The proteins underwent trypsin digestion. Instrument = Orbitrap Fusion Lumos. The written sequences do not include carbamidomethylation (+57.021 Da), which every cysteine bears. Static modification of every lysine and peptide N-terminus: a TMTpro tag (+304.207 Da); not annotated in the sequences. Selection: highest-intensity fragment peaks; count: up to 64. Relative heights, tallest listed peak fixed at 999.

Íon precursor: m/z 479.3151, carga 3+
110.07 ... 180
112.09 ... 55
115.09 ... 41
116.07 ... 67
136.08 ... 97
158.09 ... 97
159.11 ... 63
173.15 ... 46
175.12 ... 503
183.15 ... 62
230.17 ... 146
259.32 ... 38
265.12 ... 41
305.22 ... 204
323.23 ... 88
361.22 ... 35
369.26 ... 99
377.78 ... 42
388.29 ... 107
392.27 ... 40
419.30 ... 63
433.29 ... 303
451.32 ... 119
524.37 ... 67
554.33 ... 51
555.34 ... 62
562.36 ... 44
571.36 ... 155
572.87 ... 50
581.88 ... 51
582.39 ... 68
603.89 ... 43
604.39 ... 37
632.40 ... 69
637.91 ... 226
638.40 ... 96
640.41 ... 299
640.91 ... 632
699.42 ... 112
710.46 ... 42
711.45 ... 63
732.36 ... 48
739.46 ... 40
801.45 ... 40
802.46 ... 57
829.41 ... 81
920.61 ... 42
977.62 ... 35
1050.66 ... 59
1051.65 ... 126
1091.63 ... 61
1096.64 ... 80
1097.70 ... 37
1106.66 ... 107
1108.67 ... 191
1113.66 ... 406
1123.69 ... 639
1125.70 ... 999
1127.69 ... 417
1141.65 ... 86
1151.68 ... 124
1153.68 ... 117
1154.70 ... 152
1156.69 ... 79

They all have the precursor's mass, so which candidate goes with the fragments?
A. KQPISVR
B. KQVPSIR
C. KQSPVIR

(A)
Totals of matched b and y ions: 7 for A, 5 for B and 5 for C.

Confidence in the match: secure
Explained peaks: 175.12 (y(1)), 433.29 (b(2)++), 305.22 (cleaved tag), 571.36 (y(5)), 699.42 (y(6)), 369.26 (b(1)++), 158.09 (y(1)-NH3), 112.09 (Imm-R-NH3), 581.88 (b(5)++), 554.33 (y(5)-NH3), 572.87 (b(5)-H2O++), 361.22 (y(3))